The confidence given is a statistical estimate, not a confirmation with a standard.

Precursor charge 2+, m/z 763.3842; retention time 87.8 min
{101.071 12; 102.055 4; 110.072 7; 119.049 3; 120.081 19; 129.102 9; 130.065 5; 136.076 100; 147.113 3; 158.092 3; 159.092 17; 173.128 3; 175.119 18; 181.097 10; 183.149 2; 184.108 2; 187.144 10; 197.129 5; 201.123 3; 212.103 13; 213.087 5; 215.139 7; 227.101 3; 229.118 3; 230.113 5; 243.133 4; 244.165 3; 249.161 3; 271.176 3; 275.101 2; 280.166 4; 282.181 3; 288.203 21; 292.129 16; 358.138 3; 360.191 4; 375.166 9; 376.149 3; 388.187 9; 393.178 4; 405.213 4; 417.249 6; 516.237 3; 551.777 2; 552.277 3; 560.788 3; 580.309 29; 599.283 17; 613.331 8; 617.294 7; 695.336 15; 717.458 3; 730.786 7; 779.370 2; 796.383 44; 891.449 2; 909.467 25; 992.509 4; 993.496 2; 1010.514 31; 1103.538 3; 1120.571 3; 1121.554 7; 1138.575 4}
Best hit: (pyro)-QLYQTLTDYEIR (very high)
Mods: cyclisation to pyroglutamate on the N-terminus
Theoretical neutral mass: 1524.7460 Da
Precursor error: +5.1 ppm
Taxon: Drosophila melanogaster
Neutral mass: 1524.754 Da
Order not shown by the fragments: Q1-Y3
What each peak is: 175.12 is y_1 | 288.20 is y_2 | 417.25 is y_3 | 580.31 is y_4 | 695.34 is y_5 | 796.38 is y_6 | 909.47 is y_7 | 1010.51 is y_8 | 1138.58 is y_9 | 388.19 is b_3 | 617.29 is b_5 | 158.09 is y_1-NH3 | 271.18 is y_2-NH3 | 891.45 is y_7-H2O | 992.51 is y_8-H2O | 993.50 is y_8-NH3 | 1120.57 is y_9-H2O | 1121.55 is y_9-NH3 | 560.79 is y_9-H2O++ | 599.28 is b_5-H2O | 197.13 is a_2 | 360.19 is a_3 | 187.14 is TL-CO internal | 212.10 is QT-H2O internal | 215.14 is TL internal | 230.11 is QT internal | 243.13 is EI internal | 292.13 is YQ internal | 375.17 is YQT-H2O internal | 393.18 is YQT internal | 405.21 is LYQ internal | 101.07 is imm. Q | 102.06 is imm. E | 136.08 is imm. Y

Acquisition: Taxonomy: Drosophila melanogaster. Cleaved with trypsin. MS2 spectra: HCD, acquired on Q Exactive.